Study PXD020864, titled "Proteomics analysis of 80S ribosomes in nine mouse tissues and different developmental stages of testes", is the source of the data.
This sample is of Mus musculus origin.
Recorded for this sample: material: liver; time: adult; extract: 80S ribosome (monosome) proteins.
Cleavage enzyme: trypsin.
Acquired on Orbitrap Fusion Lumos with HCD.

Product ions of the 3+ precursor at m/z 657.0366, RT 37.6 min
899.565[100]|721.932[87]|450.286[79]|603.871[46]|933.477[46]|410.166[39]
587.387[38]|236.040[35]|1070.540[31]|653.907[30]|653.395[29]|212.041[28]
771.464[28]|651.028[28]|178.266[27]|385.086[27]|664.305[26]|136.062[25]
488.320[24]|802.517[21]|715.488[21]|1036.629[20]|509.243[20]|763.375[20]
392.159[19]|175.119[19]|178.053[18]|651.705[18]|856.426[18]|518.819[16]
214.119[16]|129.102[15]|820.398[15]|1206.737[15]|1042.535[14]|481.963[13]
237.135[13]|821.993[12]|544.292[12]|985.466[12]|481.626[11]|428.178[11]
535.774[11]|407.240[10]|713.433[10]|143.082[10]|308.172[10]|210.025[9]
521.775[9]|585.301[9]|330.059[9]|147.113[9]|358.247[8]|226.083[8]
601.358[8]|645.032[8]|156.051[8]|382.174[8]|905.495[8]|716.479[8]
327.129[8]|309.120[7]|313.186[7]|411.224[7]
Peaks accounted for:
- y1, 175.119
- b3, 226.083
- VH internal, 237.135
- GIH internal, 308.172
- b4-H2O, 309.120
- PSK internal, 313.186
- b4, 327.129
- y6²⁺, 358.247
- HVGI internal, 407.240
- b5-H2O, 410.166
- b5, 428.178
- y8²⁺, 450.286
- y4, 488.320
- b6-H2O, 509.243
- y9²⁺, 518.819
- b11²⁺, 535.774
- y5, 587.387
- y11²⁺, 603.871
- precursor-H2O³⁺, 651.028
- b7, 664.305
- y6, 715.488
- y13²⁺, 721.932
- b8, 763.375
- y14²⁺, 771.464
- y7, 802.517
- b9, 820.398
- y15²⁺, 821.993
- y8, 899.565
- b10, 933.477
- y9, 1036.629
- b11, 1070.540
- y11, 1206.737
Best match: AN(-nh3)GTTVHVGIHPSKVVITR
Assignment confidence: moderate, 70%
Competing matches: none of these (very weak, 30%)